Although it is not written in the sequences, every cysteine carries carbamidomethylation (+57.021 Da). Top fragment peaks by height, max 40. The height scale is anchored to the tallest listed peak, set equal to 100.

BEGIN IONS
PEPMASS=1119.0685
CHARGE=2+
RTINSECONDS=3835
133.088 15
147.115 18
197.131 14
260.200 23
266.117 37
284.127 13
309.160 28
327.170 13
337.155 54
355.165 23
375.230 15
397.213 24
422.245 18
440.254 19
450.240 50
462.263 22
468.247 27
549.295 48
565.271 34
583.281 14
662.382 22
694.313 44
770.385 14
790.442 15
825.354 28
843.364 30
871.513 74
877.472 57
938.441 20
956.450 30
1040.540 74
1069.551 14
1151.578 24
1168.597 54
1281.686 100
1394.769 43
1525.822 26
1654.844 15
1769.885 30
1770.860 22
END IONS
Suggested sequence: EGPALDEMILQYSQLSSDIK
Match probability: 0.99
Formula: C97H157N23O35S
Precursor error: +13.0 ppm
Backbone bonds with an ion: 17 of 19
From protein: Cell division protein DivIB (divIB, A0AAW8R8M2)
Species: Carnobacterium divergens
Neutral mass: 2236.122 Da
Peak assignments: {"147.115": "y1", "260.200": "y2", "266.117": "b3-H2O", "284.127": "b3", "327.170": "a4", "337.155": "b4-H2O", "355.165": "b4", "375.230": "y3", "397.213": "internal PALD", "440.254": "a5", "450.240": "b5-H2O", "462.263": "y4", "468.247": "b5", "549.295": "y5", "565.271": "b6-H2O", "583.281": "b6", "662.382": "y6", "694.313": "b7-H2O", "790.442": "y7", "825.354": "b8-H2O", "843.364": "b8", "877.472": "y8", "938.441": "b9-H2O", "956.450": "b9", "1040.540": "y9", "1151.578": "y10-NH3", "1168.597": "y10", "1281.686": "y11", "1394.769": "y12", "1525.822": "y13", "1654.844": "y14", "1769.885": "y15"}

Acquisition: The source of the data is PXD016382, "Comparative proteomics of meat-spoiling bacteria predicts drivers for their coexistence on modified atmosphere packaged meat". Conditions of this sample: material: bacterial cells; medium: meat simulation medium; time: exponential growth phase. The proteins had been digested by trypsin. MS/MS on Q Exactive HF-X, fragmentation by HCD.